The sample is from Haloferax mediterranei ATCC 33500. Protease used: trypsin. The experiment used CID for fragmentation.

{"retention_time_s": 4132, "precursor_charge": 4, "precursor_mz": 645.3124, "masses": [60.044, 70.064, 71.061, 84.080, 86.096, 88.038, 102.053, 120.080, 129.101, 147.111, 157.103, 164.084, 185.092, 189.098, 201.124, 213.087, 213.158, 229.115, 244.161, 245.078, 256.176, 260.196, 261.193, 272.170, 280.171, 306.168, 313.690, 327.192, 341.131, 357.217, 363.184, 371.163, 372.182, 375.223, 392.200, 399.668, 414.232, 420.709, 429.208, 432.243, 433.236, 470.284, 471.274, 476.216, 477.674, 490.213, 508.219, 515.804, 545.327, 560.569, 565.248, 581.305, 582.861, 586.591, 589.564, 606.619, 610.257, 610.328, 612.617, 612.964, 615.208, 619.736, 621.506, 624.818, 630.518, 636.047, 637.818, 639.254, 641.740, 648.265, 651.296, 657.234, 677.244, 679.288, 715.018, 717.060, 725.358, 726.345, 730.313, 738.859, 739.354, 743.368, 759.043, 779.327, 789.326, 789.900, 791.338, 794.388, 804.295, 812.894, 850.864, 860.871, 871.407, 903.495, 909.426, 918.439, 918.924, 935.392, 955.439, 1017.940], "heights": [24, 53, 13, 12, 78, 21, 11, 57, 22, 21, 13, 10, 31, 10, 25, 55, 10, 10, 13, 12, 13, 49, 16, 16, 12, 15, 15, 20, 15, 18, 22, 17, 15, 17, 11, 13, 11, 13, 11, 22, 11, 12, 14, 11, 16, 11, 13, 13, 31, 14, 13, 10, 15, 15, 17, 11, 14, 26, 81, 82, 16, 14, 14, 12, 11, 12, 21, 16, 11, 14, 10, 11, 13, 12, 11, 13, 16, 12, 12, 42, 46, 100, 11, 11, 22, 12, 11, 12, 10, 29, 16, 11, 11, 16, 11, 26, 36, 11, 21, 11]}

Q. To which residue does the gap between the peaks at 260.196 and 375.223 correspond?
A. The step is 115.027; aspartate (D) has residue mass 115.027 and matches it.

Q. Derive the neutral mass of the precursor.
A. (m/z − 1.00728) × 4 = 2577.220 Da.

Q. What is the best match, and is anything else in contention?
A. VRVDGTDPDFSDDEKDEILGDLK (very strong)

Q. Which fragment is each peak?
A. 60.044 [imm(S)] | 70.064 [imm(P)] | 84.080 [imm(K-NH3)] | 86.096 [imm(L/I)] | 88.038 [imm(D)] | 102.053 [imm(E)] | 120.080 [b2-NH3++] | 129.101 [y1-H2O] | 147.111 [y1] | 256.176 [b2] | 260.196 [y2] | 357.217 [y3-H2O] | 363.184 [b7-H2O++] | 372.182 [b7++] | 375.223 [y3] | 414.232 [y4-H2O] | 420.709 [b8++] | 432.243 [y4] | 545.327 [y5] | 610.328 [b6-H2O] | 612.617 [y16+++] | 637.818 [y11++] | 725.358 [b7-H2O] | 726.345 [b7-NH3] | 738.859 [y13++] | 743.368 [b7] | 909.426 [y16-H2O++] | 918.439 [y16++] | 955.439 [b9] | 1017.940 [y18-NH3++]